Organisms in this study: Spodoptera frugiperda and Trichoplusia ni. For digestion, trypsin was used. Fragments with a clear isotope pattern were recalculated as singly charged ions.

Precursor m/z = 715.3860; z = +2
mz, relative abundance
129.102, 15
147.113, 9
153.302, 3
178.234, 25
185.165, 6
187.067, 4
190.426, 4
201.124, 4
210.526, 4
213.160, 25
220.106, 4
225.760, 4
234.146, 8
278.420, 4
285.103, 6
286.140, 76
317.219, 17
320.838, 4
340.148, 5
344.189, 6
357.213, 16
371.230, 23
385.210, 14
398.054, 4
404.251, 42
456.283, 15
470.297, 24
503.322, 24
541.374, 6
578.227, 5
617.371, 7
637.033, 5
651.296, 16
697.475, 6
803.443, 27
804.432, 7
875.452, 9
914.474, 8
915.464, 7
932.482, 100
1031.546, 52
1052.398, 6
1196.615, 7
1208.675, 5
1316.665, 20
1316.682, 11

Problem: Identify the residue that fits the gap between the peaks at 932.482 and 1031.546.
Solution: The step is 99.064; valine (V) has residue mass 99.068 and matches it.

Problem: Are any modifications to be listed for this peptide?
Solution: No, there is none to report.

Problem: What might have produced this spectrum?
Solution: IGDLVEADRVQSK
Match confidence: confident, 99%

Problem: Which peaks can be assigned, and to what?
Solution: 129.102 (y(1)-H2O), 147.113 (y(1)), 185.165 (int LV-CO), 213.160 (int LV), 234.146 (y(2)), 286.140 (b(3)), 344.189 (y(3)-H2O), 385.210 (int GDLV), 617.371 (y(5)), 803.443 (y(7)), 914.474 (y(8)-H2O), 915.464 (y(8)-NH3), 932.482 (y(8)), 1031.546 (y(9)), 1196.615 (b(11)), 1316.682 (y(12))